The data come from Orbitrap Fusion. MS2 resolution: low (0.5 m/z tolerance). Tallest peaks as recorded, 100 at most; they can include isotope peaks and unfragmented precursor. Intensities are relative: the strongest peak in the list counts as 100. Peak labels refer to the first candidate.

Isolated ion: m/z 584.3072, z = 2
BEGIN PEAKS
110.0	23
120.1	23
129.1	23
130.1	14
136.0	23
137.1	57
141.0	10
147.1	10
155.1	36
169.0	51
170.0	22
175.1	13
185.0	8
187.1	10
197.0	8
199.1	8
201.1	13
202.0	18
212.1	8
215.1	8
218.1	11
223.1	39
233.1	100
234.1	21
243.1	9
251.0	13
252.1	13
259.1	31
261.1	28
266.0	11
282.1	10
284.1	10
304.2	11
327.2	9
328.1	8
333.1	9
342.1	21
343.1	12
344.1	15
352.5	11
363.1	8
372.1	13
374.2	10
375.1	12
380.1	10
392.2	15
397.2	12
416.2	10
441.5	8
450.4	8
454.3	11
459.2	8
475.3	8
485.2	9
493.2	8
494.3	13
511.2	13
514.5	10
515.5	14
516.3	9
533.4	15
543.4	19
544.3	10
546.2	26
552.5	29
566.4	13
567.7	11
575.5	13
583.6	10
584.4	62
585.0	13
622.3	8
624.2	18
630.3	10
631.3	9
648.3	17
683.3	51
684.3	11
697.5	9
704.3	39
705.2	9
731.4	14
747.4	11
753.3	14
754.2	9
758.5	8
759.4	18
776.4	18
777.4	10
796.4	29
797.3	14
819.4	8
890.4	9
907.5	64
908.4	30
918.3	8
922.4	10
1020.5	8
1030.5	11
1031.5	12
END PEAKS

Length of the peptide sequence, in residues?
Residues: 9.

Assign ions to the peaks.
120.1 a1
137.1 y1-H2O
155.1 y1
233.1 a2
243.1 b2-H2O
261.1 b2
284.1 y2
374.2 b3-H2O
392.2 b3
397.2 y3
533.4 y4
575.5 precursor-H2O 2+
648.3 y5
753.3 b6-H2O
758.5 y6-H2O
776.4 y6
777.4 y6 isotope
907.5 y7
908.4 y7 isotope
1020.5 y8

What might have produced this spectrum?
M[+15.9949]IMQDK[+8.0142]LEK[+8.0142]
P(correct): 99%

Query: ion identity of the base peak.
m/z 233.1 is a2: the first 2 residues (MI), charge 1+, minus CO.

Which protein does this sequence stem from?
Heat shock 70 kDa protein 4L (HSPA4L, O95757), residues 607 to 615; number of other genes with the same peptide: 2.

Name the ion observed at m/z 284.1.
The annotation at m/z 284.1 is y2, which stands for the last 2 residues (EK), charge 1+.